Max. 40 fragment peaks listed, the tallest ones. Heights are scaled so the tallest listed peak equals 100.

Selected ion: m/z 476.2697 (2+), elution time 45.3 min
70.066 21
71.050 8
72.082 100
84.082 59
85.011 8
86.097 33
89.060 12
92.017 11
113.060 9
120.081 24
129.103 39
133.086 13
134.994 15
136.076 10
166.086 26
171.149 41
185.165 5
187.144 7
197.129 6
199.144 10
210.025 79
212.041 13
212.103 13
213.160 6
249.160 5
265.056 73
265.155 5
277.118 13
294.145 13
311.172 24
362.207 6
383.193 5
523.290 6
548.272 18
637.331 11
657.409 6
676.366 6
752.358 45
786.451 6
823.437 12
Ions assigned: y1 +F (166.086), y5 (548.272), y6 +K (676.366), y7 +F (823.437), b6 (657.409), b7 +E (786.451), y2-H2O (277.118), internal-PGVE (383.193), imm. P (70.066), imm. V (72.082), imm. K-NH3 (84.082), imm. F (120.081)
Hits: {"KFKPGVEF": 0.99}
Modifications: none | Explained intensity: 36% | Backbone bonds with an ion: 5 of 7 | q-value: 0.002 | Protein match: Fatty acid-binding protein, muscle (GEV33_010106, A0A8J6HDJ3) | Protein positions: 66-73 | Organism: Tenebrio molitor

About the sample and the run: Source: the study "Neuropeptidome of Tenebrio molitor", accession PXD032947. The sample analysed here came from Tenebrio molitor. A protease was not used on the sample before the peptides were measured. Run on Q Exactive.